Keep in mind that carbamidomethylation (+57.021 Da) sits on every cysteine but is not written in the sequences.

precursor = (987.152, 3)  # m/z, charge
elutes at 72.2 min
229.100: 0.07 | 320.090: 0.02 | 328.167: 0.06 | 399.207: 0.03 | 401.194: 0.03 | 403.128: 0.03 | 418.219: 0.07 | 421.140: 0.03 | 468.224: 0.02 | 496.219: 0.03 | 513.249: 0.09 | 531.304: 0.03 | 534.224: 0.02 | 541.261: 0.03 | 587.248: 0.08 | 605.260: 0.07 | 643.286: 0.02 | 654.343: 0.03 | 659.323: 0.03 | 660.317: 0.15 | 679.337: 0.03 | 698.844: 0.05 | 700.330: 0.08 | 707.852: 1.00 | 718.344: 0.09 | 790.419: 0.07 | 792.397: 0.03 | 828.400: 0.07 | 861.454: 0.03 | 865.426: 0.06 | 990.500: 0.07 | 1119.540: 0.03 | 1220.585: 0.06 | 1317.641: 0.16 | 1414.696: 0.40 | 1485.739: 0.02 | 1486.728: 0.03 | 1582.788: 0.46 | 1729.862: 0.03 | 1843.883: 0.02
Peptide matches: unknown
Measured neutral mass: 2958.434 Da

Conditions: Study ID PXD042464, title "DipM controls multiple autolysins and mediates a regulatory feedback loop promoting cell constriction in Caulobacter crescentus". The biological source of the sample is Caulobacter vibrioides. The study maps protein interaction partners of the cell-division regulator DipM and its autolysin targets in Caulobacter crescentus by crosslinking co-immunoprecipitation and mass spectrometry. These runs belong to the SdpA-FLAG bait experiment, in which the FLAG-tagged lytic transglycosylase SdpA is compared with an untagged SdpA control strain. Conditions of this sample: strain: NA1000 derivative; material: cells; extract: anti-FLAG co-immunoprecipitation after formaldehyde crosslinking. Protease used: trypsin. How were the spectra acquired? On Q Exactive Plus, using HCD.